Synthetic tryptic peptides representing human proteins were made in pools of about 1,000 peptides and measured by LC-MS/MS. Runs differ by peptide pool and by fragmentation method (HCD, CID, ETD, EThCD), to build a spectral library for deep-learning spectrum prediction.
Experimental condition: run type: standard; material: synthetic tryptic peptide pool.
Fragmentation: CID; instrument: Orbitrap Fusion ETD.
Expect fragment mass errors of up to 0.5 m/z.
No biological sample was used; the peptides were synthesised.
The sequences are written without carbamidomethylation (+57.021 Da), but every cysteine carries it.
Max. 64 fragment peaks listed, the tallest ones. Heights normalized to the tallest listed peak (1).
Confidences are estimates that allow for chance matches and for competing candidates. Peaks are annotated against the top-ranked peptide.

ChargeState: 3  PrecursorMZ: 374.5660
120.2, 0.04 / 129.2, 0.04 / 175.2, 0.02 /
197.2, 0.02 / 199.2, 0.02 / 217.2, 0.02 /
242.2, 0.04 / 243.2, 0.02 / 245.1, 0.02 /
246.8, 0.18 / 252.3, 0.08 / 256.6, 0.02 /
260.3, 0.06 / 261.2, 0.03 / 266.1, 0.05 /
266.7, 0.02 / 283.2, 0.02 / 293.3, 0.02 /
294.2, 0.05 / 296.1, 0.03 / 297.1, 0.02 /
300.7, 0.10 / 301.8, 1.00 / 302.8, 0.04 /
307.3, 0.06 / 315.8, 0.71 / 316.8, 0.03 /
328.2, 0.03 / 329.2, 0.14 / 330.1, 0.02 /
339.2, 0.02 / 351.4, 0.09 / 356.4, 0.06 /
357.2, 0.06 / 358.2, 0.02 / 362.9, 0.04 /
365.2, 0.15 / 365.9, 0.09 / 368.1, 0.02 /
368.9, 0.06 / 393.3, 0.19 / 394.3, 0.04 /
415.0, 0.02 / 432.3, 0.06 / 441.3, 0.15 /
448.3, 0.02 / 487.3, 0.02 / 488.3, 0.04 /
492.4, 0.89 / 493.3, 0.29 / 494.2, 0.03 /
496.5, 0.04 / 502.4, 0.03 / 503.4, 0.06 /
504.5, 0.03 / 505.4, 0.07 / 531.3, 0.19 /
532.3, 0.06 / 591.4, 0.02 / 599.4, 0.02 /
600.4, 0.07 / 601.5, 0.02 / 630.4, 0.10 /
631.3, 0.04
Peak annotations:
y2	294.2
y3	393.3
y4	492.4
y4^2+	246.8
y5	591.4
b4	531.3
b5	630.4
b5^2+	315.8
b6^2+	365.2
a2	242.2
F immonium	120.2
y3 isotope	394.3
y4 isotope	493.3
b4 isotope	532.3
b5 isotope	631.3
Top hit: IRNFVVVFK, probability 0.99
PTMs: none
Elemental formula: C55H88N14O11
Backbone bonds with an ion: 4 of 8
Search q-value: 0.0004
Neutral mass: 1120.676 Da
Stretches of unproven order: I1-F4, F8-K9